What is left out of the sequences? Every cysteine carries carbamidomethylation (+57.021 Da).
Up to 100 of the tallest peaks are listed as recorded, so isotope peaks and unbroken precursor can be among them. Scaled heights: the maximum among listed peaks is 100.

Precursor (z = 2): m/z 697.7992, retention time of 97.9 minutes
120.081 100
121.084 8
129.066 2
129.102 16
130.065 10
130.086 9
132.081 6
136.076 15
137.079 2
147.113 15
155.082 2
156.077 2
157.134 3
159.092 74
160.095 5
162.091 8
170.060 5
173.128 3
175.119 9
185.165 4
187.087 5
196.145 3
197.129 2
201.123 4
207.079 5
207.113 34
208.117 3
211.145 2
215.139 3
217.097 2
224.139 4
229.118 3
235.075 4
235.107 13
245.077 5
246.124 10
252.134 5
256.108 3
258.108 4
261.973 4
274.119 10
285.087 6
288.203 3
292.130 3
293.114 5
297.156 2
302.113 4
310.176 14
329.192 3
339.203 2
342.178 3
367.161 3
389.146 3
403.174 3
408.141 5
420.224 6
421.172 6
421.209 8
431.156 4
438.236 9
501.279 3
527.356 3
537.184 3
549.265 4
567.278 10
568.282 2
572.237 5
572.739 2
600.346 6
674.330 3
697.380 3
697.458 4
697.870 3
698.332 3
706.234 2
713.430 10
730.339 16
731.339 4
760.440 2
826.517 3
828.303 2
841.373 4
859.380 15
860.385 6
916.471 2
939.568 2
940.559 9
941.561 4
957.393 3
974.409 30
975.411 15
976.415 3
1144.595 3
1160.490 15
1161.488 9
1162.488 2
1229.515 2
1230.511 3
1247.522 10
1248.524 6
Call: FSWDEYEQYK (high, 99%)
PTMs: none
Share of listed intensity explained: 74%
Source protein: Interleukin-1 receptor-associated kinase 3 (IRAK3, Q9Y616)
Organism: Homo sapiens
Neutral mass: 1393.584 Da
What each peak is:
147.113 y(1)
310.176 y(2)
438.236 y(3)
567.278 y(4)
730.339 y(5)
859.380 y(6)
974.409 y(7)
1160.490 y(8)
1247.522 y(9)
235.107 b(2)
129.102 y(1)-H2O
130.086 y(1)-NH3
420.224 y(3)-H2O
421.209 y(3)-NH3
549.265 y(4)-H2O
841.373 y(6)-H2O
572.237 y(8)-NH3++
1229.515 y(9)-H2O
217.097 b(2)-H2O
403.174 b(3)-H2O
207.113 a(2)
245.077 internal DE
246.124 internal SW-CO
256.108 internal SW-H2O
258.108 internal EQ
274.119 internal SW
292.130 internal QY
293.114 internal EY
302.113 internal WD
389.146 internal SWD
408.141 internal DEY
421.172 internal YEQ
431.156 internal WDE
537.184 internal DEYE
120.081 imm. F
136.076 imm. Y
159.092 imm. W
121.084 imm. F 13C
137.079 imm. Y 13C
160.095 imm. W 13C
208.117 a(2) 13C
568.282 y(4) 13C
572.739 y(8)-NH3++ 13C
731.339 y(5) 13C
860.385 y(6) 13C
975.411 y(7) 13C
976.415 y(7) 13C2
1161.488 y(8) 13C
1162.488 y(8) 13C2
1230.511 y(9)-H2O 13C
1248.524 y(9) 13C

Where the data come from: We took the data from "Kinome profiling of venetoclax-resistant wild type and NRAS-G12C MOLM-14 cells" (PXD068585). The sample was taken from Homo sapiens. Sample details: strain: MOLM-14; material: cells; genotype: NRAS G12C; extract: multiplexed kinase inhibitor bead enrichment. Proteins were proteolysed with trypsin. Instrument and fragmentation method: Q Exactive HF, HCD.